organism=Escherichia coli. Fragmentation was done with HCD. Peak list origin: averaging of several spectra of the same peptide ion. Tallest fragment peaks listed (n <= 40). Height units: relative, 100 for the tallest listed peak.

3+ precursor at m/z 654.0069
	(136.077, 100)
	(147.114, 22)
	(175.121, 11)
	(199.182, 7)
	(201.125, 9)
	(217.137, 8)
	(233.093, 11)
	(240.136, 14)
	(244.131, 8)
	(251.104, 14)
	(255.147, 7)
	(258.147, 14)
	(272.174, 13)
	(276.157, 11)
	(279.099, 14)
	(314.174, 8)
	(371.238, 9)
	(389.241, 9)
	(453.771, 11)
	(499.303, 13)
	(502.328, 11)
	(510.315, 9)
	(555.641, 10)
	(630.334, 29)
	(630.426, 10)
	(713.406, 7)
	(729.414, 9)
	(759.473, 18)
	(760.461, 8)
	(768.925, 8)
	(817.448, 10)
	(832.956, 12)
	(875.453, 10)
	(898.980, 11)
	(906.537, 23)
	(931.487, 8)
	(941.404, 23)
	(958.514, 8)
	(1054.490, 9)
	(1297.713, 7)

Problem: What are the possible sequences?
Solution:
1) YDQQKYDIFEKLIEK (prob. 99%)

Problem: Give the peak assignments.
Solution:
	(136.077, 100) [immonium Y]
	(147.114, 22) [y1]
	(175.121, 11) [unassigned]
	(199.182, 7) [unassigned]
	(201.125, 9) [unassigned]
	(217.137, 8) [unassigned]
	(233.093, 11) [unassigned]
	(240.136, 14) [unassigned]
	(244.131, 8) [unassigned]
	(251.104, 14) [a2]
	(255.147, 7) [unassigned]
	(258.147, 14) [y2-H2O]
	(272.174, 13) [unassigned]
	(276.157, 11) [y2]
	(279.099, 14) [b2]
	(314.174, 8) [unassigned]
	(371.238, 9) [unassigned]
	(389.241, 9) [y3]
	(453.771, 11) [y7++]
	(499.303, 13) [unassigned]
	(502.328, 11) [y4]
	(510.315, 9) [y8++]
	(555.641, 10) [unassigned]
	(630.334, 29) [unassigned]
	(630.426, 10) [y5]
	(713.406, 7) [y11++]
	(729.414, 9) [unassigned]
	(759.473, 18) [y6]
	(760.461, 8) [unassigned]
	(768.925, 8) [y12-NH3++]
	(817.448, 10) [unassigned]
	(832.956, 12) [y13-NH3++]
	(875.453, 10) [unassigned]
	(898.980, 11) [y14++]
	(906.537, 23) [y7]
	(931.487, 8) [unassigned]
	(941.404, 23) [b7]
	(958.514, 8) [unassigned]
	(1054.490, 9) [b8]
	(1297.713, 7) [y10]

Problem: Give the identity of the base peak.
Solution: The peak at m/z 136.077 belongs to immonium Y, i.e. the immonium ion of tyrosine.

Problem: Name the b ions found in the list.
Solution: b2, b7 and b8.